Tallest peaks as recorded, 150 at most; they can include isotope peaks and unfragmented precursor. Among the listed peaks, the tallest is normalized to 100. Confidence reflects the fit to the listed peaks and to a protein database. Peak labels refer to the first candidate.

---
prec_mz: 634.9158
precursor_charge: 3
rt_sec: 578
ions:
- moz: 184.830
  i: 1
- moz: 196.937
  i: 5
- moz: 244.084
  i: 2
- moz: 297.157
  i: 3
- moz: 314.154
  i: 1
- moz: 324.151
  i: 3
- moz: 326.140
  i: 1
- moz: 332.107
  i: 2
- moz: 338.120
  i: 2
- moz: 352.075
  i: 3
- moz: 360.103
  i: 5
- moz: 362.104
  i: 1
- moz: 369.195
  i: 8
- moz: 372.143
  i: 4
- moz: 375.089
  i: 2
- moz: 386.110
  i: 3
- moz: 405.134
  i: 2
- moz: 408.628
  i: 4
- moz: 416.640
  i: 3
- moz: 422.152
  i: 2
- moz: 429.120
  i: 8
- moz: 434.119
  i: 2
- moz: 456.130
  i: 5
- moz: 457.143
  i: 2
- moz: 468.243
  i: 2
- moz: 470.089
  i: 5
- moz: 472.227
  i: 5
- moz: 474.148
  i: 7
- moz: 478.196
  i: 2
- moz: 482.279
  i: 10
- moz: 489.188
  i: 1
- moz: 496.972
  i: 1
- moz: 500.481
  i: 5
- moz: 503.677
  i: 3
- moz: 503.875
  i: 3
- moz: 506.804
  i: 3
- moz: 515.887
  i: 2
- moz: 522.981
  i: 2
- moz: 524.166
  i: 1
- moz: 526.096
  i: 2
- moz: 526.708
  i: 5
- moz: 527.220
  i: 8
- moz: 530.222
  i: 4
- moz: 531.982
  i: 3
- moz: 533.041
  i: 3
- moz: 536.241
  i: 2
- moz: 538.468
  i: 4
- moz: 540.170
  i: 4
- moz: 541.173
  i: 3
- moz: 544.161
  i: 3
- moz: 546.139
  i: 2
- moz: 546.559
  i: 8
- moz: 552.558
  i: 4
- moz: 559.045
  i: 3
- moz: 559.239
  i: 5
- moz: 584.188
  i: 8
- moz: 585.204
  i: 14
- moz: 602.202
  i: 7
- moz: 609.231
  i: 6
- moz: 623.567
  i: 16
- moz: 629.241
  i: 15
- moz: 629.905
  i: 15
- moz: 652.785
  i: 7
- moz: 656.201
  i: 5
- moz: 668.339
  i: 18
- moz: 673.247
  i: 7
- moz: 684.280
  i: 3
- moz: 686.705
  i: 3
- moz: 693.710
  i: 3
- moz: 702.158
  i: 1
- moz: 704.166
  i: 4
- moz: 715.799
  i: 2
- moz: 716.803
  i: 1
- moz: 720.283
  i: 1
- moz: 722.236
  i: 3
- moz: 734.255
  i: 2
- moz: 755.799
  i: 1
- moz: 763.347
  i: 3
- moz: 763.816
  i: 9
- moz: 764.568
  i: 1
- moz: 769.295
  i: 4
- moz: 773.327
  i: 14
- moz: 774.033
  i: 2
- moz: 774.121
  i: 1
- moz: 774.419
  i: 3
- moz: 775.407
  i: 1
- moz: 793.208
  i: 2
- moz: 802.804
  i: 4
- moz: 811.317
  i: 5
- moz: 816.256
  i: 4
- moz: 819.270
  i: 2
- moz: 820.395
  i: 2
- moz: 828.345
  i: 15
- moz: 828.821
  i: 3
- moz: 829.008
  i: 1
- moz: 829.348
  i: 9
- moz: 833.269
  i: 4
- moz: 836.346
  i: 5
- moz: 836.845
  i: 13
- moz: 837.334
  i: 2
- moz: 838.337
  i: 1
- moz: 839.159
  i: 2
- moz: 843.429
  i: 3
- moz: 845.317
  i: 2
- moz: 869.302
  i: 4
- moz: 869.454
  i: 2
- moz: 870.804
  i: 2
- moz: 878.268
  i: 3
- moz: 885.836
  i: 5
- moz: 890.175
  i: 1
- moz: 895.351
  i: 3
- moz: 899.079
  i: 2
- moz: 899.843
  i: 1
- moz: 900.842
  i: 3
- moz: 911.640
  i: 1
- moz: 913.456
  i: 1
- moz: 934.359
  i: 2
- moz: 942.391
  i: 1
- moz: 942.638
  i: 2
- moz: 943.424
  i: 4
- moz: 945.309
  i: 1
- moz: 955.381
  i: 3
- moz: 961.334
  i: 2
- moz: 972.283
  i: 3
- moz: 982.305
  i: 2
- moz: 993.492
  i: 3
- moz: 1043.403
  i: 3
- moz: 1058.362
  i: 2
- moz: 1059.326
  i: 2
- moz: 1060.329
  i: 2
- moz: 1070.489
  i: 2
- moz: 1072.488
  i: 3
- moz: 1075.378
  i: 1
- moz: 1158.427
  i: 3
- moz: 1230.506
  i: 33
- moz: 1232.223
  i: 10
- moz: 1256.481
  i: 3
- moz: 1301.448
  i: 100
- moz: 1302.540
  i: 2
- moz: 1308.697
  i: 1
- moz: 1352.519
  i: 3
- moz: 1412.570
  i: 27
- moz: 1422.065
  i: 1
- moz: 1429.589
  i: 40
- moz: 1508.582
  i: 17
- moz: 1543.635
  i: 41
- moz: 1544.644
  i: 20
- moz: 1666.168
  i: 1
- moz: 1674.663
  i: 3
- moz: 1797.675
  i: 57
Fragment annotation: y3 (369.20) | y4 (482.28) | y6 (668.34) | y9 (1070.49) | y10 (1230.51) | y12 (1429.59) | y13 (1543.64) | y14++ (836.85) | b3 (360.10) | b4 (474.15) | b5 (602.20) | b6 (673.25) | b7 (833.27) | b8 (961.33) | b9 (1075.38) | y5-H2O++ (297.16) | y9-NH3++ (527.22) | y12-NH3 (1412.57) | y13-NH3++ (763.82) | y14-NH3++ (828.35) | y15-NH3++ (885.84) | b4-H2O (456.13) | b5-H2O (584.19) | b6-NH3 (656.20) | b7-NH3 (816.26) | b9-NH3 (1058.36) | a3 (332.11) | p-NH3+++ (629.24) | y13 iso1 (1544.64)
Call: DDENQAC(cam)QNC(cam)GEIGHR
Confidence: 99%
Other contenders: nothing close
Modifications: carbamidomethylation on C7 and carbamidomethylation on C10; Elemental formula: C71H111N27O31S2; Monoisotopic mass: 1901.7381 Da; Precursor error: -6.6 ppm; Protein's organism: Periconia digitata

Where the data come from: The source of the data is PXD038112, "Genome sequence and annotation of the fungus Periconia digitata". Derived from Periconia digitata. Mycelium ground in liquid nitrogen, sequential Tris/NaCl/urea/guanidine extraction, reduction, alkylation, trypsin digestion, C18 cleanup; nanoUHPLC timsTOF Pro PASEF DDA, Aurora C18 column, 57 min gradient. Conditions of this sample: strain: Y3 (CNCM I-4278); material: mycelium. Proteolysis: trypsin. MS/MS acquired on timsTOF Pro.